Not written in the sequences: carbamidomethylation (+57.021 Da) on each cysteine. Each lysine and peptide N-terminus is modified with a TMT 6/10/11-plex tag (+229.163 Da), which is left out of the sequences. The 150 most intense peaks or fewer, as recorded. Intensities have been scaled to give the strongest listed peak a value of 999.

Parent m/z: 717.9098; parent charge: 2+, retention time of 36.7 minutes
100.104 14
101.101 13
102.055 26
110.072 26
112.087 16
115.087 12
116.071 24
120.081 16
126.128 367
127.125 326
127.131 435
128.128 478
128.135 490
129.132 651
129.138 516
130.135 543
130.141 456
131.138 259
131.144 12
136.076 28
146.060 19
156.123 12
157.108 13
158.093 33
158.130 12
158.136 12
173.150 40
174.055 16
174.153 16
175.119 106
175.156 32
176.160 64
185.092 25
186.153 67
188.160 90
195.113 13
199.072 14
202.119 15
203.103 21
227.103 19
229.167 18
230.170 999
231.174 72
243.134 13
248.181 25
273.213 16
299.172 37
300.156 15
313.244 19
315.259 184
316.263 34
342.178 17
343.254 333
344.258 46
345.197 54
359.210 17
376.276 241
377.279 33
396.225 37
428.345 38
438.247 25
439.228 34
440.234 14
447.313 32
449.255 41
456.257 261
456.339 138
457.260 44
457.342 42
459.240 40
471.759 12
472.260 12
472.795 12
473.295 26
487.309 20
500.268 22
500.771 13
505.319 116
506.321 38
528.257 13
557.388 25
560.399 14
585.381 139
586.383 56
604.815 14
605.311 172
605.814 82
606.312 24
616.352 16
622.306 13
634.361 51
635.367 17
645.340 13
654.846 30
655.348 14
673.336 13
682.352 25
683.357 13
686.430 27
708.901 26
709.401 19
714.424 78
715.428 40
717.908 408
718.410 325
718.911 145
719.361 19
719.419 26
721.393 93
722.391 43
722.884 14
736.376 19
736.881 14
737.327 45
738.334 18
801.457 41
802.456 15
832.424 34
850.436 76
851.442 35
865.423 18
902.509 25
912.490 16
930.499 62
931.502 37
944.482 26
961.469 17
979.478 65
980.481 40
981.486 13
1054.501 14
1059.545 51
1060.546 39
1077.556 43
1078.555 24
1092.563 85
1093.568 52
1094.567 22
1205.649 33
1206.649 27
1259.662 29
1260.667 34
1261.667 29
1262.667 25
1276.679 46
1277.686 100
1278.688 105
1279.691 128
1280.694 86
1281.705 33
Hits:
* LLEESEEK (confidence 99%)
Calculated mass: 1433.8019 Da
Precursor error: +2.2 ppm
Explained intensity: 75%
From protein: MCG1034862 (Pigbos1, A0A5F8MPY0)
Organism: Mus musculus
What each peak is: y1 at 376.276 | y2 at 505.319 | y3 at 634.361 | y4 at 721.393 | y5 at 850.436 | y6 at 979.478 | y7 at 1092.563 | b1 at 343.254 | b2 at 456.339 | b3 at 585.381 | b4 at 714.424 | b5 at 801.457 | b6 at 930.499 | b7 at 1059.545 | y2-18 at 487.309 | y3-18 at 616.352 | y5-18 at 832.424 | y6-18 at 961.469 | b6-18 at 912.490 | a1 at 315.259 | a2 at 428.345 | a3 at 557.388 | a4 at 686.430 | a6 at 902.509 | prec-18^2 at 708.901 | prec^2 at 717.908 | imm. E at 102.055 | whole tag at 230.170 | reporter at 126.128 | reporter at 127.125 | reporter at 127.131 | reporter at 128.128 | reporter at 128.135 | reporter at 129.132 | reporter at 129.138 | reporter at 130.135 | reporter at 130.141 | reporter at 131.138 | reporter at 131.144 | whole tag iso1 at 231.174 | a1 iso1 at 316.263 | b1 iso1 at 344.258 | y1 iso1 at 377.279 | b2 iso1 at 457.342 | y2 iso1 at 506.321 | b3 iso1 at 586.383 | y3 iso1 at 635.367 | prec-18^2 iso1 at 709.401 | b4 iso1 at 715.428 | prec^2 iso1 at 718.410 | prec^2 iso2 at 718.911 | prec^2 iso3 at 719.419 | y4 iso1 at 722.391 | b5 iso1 at 802.456 | y5 iso1 at 851.442 | b6 iso1 at 931.502 | y6 iso1 at 980.481 | y6 iso2 at 981.486 | b7 iso1 at 1060.546 | y7 iso1 at 1093.568 | y7 iso2 at 1094.567

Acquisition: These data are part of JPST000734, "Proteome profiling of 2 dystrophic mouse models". The sample originates from Mus musculus. Sample details: strain: C57BL/6 background; material: tibialis anterior muscle; health: mixed: healthy and Duchenne muscular dystrophy models; multiplexed genotypes: wild type, mdx, mdx52 (3 mice each); fraction: IEF fraction 29. Peptides were generated by digestion with trypsin. Fragment spectra were generated by HCD and measured on Q Exactive.